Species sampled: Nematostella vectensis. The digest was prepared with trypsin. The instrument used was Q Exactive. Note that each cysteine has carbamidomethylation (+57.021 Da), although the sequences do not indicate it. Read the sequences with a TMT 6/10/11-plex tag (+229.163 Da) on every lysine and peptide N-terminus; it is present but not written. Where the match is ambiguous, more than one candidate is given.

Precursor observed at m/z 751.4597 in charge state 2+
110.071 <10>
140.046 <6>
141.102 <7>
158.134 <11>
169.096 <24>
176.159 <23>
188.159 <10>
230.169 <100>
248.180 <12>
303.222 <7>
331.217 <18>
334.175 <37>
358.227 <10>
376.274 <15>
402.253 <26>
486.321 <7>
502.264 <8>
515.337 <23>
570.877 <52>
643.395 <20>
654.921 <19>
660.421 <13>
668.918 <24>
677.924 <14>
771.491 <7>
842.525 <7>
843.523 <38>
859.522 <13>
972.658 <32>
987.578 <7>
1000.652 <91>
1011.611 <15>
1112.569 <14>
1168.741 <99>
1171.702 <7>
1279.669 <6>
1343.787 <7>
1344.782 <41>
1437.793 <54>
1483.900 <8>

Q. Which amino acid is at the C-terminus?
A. Phenylalanine, written F.

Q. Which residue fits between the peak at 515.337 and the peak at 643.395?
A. Here the gap is 128.058, a match for glutamine (Q) with its residue mass of 128.059.

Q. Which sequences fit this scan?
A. TAIQKPAPAF, probability 0.99

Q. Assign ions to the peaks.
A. 230.169: tag ion; 1168.741: b7+; 1000.652: b5+; 334.175: y3+; 972.658: a5+; 402.253: b2+; 668.918: b9++; 169.096: int(PA); 515.337: b3+; 643.395: b4+; 331.217: b1+; 859.522: y6+; 502.264: y5+; 141.102: int(PA-CO); 303.222: a1+; 987.578: y7+; 1171.702: y9+; 486.321: int(QK)

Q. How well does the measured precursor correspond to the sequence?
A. Calc. m/z 751.4608, error -1.4 ppm.